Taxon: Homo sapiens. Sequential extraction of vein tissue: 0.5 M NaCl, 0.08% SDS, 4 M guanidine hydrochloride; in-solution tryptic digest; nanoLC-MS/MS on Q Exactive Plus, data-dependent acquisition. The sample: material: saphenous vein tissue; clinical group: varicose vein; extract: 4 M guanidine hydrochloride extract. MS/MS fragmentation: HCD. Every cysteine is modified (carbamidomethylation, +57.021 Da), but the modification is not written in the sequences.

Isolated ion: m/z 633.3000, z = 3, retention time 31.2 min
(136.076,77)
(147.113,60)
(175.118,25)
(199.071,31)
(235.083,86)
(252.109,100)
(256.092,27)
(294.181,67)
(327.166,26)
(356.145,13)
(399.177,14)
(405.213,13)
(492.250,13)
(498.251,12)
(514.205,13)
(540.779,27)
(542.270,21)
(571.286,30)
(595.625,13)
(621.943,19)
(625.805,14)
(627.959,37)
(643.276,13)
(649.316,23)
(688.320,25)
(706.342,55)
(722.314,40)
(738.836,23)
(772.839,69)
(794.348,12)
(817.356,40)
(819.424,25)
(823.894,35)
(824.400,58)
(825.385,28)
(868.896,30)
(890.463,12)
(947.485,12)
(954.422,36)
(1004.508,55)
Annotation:
147.113 y1 +K
294.181 y2 +F
649.316 y5 +PEE
706.342 y6 +G
819.424 y7 +L
890.463 y8 +A
947.485 y9 +G
1004.508 y10 +G
571.286 y11++ +H
823.894 y15++
252.109 b2 +NH
399.177 b3 +F
514.205 b4 +D
405.213 y3-H2O
235.083 b2-NH3
794.348 b15-NH3++
356.145 internal PEE
824.400 y15++ isotope
Interpretation: NHFDKDHGGALGPEEFK - confident, 99%
Formula: C84H120N24O27
Error: +1.4 ppm
From protein: Alpha-actinin-4 (ACTN4, O43707)
Position in protein: 775-791
Taxon: Homo sapiens